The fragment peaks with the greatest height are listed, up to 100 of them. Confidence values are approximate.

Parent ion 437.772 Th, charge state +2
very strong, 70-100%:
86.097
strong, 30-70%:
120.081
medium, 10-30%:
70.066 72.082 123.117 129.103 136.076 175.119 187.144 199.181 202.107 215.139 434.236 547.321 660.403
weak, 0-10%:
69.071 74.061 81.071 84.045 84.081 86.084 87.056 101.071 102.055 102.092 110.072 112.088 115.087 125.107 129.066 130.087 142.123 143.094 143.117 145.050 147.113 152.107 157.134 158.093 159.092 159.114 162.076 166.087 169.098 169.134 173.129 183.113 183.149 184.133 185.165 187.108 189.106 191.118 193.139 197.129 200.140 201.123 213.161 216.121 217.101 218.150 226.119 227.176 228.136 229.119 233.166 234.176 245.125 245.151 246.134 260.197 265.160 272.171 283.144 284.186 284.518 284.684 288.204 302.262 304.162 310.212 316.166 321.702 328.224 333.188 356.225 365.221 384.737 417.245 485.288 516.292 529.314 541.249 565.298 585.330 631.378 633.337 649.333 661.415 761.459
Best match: LTILTASR
Estimated confidence: 98%
Modified residues: none; Elemental formula: C38H71N11O12; Theoretical neutral mass: 873.5284 Da; Explained intensity: 40%; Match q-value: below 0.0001
Assignments: 175.119 y1 | 333.188 y3 | 434.236 y4 | 547.321 y5 | 660.403 y6 | 761.459 y7 | 215.139 b2 | 328.224 b3 | 158.093 y1-NH3 | 245.125 y2-NH3 | 529.314 y5-H2O | 265.160 y5-H2O(2+) | 321.702 y6-H2O(2+) | 197.129 b2-H2O | 310.212 b3-H2O | 187.144 a2 | 74.061 immonium T | 86.097 immonium L/I | 112.088 immonium R-NH3

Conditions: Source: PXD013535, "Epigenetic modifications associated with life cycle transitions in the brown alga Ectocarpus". Sample organism: Ectocarpus siliculosus. Sample details: strain: Ec32; material: histones from isolated nuclei; extract: acid-extracted histones, SDS-PAGE gel band, protease digest. The digest was prepared with trypsin. Instrument = Q Exactive HF-X; fragmentation = HCD.